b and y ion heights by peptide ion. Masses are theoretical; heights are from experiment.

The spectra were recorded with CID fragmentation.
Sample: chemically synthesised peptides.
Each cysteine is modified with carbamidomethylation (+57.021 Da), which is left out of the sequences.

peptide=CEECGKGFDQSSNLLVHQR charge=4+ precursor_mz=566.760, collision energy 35
(175.119) 29 y1
(220.622) 58 y3^2
(270.156) 72 y4^2
(290.081) 130 b2
(303.178) 87 y2
(326.698) 58 y5^2
(382.639) 29 b6^2
(383.240) 72 y6^2
(394.551) 29 y10^3
(411.149) 58 b7^2
(419.123) 116 b3
(432.893) 72 y11^3
(440.236) 362 y3
(481.916) 72 y12^3
(483.778) 101 y8^2
(484.684) 72 b8^2
(500.923) 348 y13^3
(527.294) 275 y9^2
(539.305) 681 y4
(542.197) 174 b9^2
(579.154) 43 b4
(591.323) 188 y10^2
(606.226) 87 b10^2
(615.972) 449 y16^3
(636.175) 72 b5
(648.836) 319 y11^2
(649.742) 188 b11^2
(652.389) 275 y5
(654.621) 159 b17^3
(658.987) 1000 y17^3
(693.258) 87 b12^2
(697.307) 87 b18^3
(702.001) 232 y18^3
(722.371) 87 y12^2
(750.881) 377 y13^2
(764.270) 72 b6
(765.473) 58 y6
(806.822) 333 b14^2
(814.929) 29 y14^2
(821.292) 29 b7
(843.440) 14 y15^2
(863.364) 58 b15^2
(879.516) 43 y7
(912.898) 29 b16^2
(923.455) 14 y16^2
(966.548) 14 y8
(968.360) 29 b8

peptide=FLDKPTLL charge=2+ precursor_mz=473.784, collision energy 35
(245.186) 50 y2
(261.160) 280 b2
(376.187) 60 b3
(400.250) 10 y7^2
(408.237) 120 b7^2
(443.286) 70 y4
(504.282) 10 b4
(571.381) 60 y5
(686.408) 1000 y6
(702.382) 60 b6
(799.492) 50 y7
(815.466) 200 b7

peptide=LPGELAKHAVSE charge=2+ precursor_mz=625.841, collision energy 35
(211.144) 20 b2
(235.092) 110 y2
(268.166) 20 b3
(334.161) 30 y3
(371.198) 20 y7^2
(397.208) 130 b4
(405.198) 20 y4
(423.745) 20 b8^2
(427.740) 20 y8^2
(459.264) 70 b9^2
(492.261) 50 y9^2
(508.798) 1000 b10^2
(510.292) 80 b5
(520.772) 220 y10^2
(542.257) 170 y5
(552.314) 440 b11^2
(569.299) 660 y11^2
(581.329) 190 b6
(670.352) 110 y6
(709.424) 120 b7
(741.389) 170 y7
(846.483) 30 b8
(854.473) 160 y8
(917.520) 120 b9
(983.516) 30 y9
(1016.589) 170 b10
(1040.537) 130 y10
(1137.590) 20 y11

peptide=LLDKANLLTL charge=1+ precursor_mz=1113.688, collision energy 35
(470.297) 40 b4
(541.334) 90 b5
(655.377) 210 b6
(768.461) 390 b7
(772.493) 60 y7
(881.545) 1000 b8
(887.520) 60 y8
(982.593) 710 b9
(1000.604) 40 y9

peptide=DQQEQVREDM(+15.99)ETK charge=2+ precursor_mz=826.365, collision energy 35
(244.093) 50 b2
(248.160) 200 y2
(442.715) 50 b7^2
(501.194) 50 b4
(524.238) 500 y4
(639.265) 50 y5
(702.788) 100 b11^2
(704.822) 50 y11^2
(728.321) 500 b6
(753.312) 100 b12^2
(768.852) 1000 y12^2
(884.422) 100 b7
(924.409) 300 y7
(1013.465) 300 b8
(1023.478) 150 y8
(1128.492) 900 b9
(1151.536) 50 y9
(1275.527) 100 b10
(1280.579) 100 y10
(1404.570) 400 b11
(1505.617) 50 b12

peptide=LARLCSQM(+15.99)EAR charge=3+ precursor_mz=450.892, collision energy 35
(175.119) 60 y1
(185.128) 71 b2
(227.660) 36 b4^2
(246.156) 274 y2
(261.621) 71 y4^2
(307.676) 226 b5^2
(325.650) 60 y5^2
(341.230) 155 b3
(351.192) 143 b6^2
(369.166) 179 y6^2
(375.199) 440 y3
(415.221) 964 b7^2
(454.314) 83 b4
(488.739) 322 b8^2
(505.723) 60 y8^2
(522.234) 1000 y4
(553.260) 262 b9^2
(583.774) 560 y9^2
(588.779) 71 b10^2
(614.344) 238 b5
(619.292) 750 y10^2
(650.293) 143 y5
(701.376) 119 b6
(737.325) 179 y6
(829.435) 83 b7

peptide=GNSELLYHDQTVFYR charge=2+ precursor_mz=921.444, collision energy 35
(338.182) 30 y2
(388.146) 20 b4
(457.722) 20 b8^2
(485.251) 140 y3
(501.230) 10 b5
(515.235) 20 b9^2
(533.259) 60 y8^2
(579.265) 50 b10^2
(584.319) 90 y4
(614.314) 80 b6
(629.789) 10 b11^2
(671.333) 60 y10^2
(679.323) 20 b12^2
(685.367) 100 y5
(727.875) 160 y11^2
(752.857) 20 b13^2
(777.378) 70 b7
(792.396) 40 y12^2
(813.425) 330 y6
(835.912) 190 y13^2
(892.934) 100 y14^2
(914.437) 60 b8
(928.452) 170 y7
(1029.464) 150 b9
(1065.511) 780 y8
(1157.522) 80 b10
(1228.575) 1000 y9
(1258.570) 40 b11
(1341.659) 290 y10
(1357.638) 100 b12
(1454.743) 100 y11
(1504.707) 90 b13
(1583.785) 20 y12
(1667.770) 80 b14

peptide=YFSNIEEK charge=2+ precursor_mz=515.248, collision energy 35
(276.155) 30 y2
(311.139) 230 b2
(398.171) 30 b3
(405.198) 40 y3
(625.298) 20 b5
(632.325) 50 y5
(719.357) 1000 y6
(754.341) 20 b6
(866.425) 80 y7
(883.383) 10 b7